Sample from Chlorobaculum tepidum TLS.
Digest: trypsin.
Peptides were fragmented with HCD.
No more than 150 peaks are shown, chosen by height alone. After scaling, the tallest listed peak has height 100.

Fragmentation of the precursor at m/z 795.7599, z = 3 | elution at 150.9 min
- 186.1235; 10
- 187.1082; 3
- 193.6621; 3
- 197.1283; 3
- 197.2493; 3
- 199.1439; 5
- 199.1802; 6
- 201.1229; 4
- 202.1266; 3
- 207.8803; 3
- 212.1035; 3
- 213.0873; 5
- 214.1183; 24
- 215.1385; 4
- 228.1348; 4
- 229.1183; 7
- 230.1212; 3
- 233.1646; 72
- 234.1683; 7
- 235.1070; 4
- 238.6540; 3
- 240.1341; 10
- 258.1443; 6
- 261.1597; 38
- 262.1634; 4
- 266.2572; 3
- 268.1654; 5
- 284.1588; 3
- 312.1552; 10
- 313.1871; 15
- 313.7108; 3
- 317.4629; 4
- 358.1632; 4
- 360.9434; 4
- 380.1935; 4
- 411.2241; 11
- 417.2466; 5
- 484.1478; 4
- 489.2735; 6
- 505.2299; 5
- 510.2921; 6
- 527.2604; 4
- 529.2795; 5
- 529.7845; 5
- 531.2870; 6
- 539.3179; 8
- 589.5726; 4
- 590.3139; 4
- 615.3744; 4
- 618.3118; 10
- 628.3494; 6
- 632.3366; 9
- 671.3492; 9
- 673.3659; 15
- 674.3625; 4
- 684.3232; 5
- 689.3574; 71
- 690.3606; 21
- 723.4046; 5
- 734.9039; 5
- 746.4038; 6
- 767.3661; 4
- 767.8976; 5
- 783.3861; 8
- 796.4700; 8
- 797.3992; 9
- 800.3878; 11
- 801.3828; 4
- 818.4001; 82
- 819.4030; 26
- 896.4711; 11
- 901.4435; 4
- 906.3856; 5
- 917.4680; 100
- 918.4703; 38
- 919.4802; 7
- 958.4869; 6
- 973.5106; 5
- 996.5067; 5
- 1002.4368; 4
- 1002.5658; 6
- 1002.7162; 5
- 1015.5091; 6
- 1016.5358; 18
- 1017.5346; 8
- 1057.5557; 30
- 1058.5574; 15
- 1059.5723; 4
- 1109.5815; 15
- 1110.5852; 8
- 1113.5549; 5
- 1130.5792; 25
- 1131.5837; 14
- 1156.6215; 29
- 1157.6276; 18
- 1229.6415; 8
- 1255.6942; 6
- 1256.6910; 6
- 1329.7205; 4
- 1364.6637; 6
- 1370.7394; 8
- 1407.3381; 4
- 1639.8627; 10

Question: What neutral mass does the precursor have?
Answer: Result 2384.258 Da; calc: (m/z − 1.00728) × 3.

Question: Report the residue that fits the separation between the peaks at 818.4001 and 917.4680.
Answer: With a residue mass of 99.0684, valine (V) matches the gap of 99.0679.

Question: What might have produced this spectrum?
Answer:
1) FIIDEKPDVVVNVVEGTNLER | almost certain

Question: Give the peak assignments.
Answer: 186.1235 internal VN-CO | 199.1439 internal VV | 201.1229 internal ID-CO | 213.0873 internal PD | 214.1183 internal VN | 228.1348 internal NL | 229.1183 internal ID | 233.1646 a2 | 234.1683 a2 iso1 | 240.1341 internal EK-H2O | 258.1443 internal EK | 261.1597 b2 | 262.1634 b2 iso1 | 312.1552 internal PDV | 313.1871 internal VVN | 358.1632 internal IDE | 411.2241 internal PDVV | 417.2466 y3 | 489.2735 b4 | 510.2921 internal PDVVV | 529.2795 b9++ | 529.7845 b9++ iso1 | 531.2870 y4 | 590.3139 a5 | 618.3118 b5 | 628.3494 b11++ | 632.3366 y5 | 671.3492 y6-H2O | 689.3574 y6 | 690.3606 y6 iso1 | 734.9039 b13++ | 746.4038 b6 | 800.3878 y7-H2O | 818.4001 y7 | 819.4030 y7 iso1 | 917.4680 y8 | 918.4703 y8 iso1 | 919.4802 y8 iso2 | 958.4869 b8 | 1016.5358 y9 | 1017.5346 y9 iso1 | 1057.5557 b9 | 1058.5574 b9 iso1 | 1113.5549 y10-NH3 | 1130.5792 y10 | 1131.5837 y10 iso1 | 1156.6215 b10 | 1157.6276 b10 iso1 | 1229.6415 y11 | 1255.6942 b11 | 1256.6910 b11 iso1 | 1639.8627 y15